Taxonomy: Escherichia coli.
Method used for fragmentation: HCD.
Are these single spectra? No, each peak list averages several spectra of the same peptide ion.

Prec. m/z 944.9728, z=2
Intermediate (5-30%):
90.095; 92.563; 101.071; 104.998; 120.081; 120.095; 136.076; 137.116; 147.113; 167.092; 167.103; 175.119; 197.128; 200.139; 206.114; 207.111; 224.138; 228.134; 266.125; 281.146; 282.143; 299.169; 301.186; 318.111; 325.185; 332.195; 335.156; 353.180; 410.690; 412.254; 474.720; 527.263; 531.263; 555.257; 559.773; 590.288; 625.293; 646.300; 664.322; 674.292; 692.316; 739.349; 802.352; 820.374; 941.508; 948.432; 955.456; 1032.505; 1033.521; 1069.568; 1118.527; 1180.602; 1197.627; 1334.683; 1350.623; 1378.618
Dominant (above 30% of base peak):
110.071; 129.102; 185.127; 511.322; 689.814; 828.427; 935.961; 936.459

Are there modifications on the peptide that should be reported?
Yes, report a heavy SILAC label on R2 and a heavy SILAC label on R16.

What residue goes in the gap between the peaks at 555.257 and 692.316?
The step is 137.059; histidine (H) has residue mass 137.059 and matches it.

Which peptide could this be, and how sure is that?
GR[Label:13C(6)15N(4)]EMAHQQIGMEVLNR[Label:13C(6)15N(4)]
Certainty: 0.99

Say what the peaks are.
101.071 Q immonium, 110.071 H immonium, 185.127 y1, 200.139 internal LN-CO, 207.111 b2-NH3, 224.138 b2, 228.134 internal LN, 266.125 internal HQ, 282.143 y2-NH3, 299.169 y2, 318.111 internal GME, 325.185 a3, 353.180 b3, 412.254 y3, 474.720 b8^2, 511.322 y4, 527.263 a5, 531.263 b9^2, 555.257 b5, 559.773 b10^2, 625.293 b11^2, 664.322 a6, 689.814 b12^2, 692.316 b6, 739.349 b13^2, 820.374 b7, 828.427 y7, 935.961 precursor-H2O^2, 936.459 precursor-NH3^2, 941.508 y8, 948.432 b8, 1069.568 y9, 1180.602 y10-NH3, 1197.627 y10, 1334.683 y11, 1350.623 a12, 1378.618 b12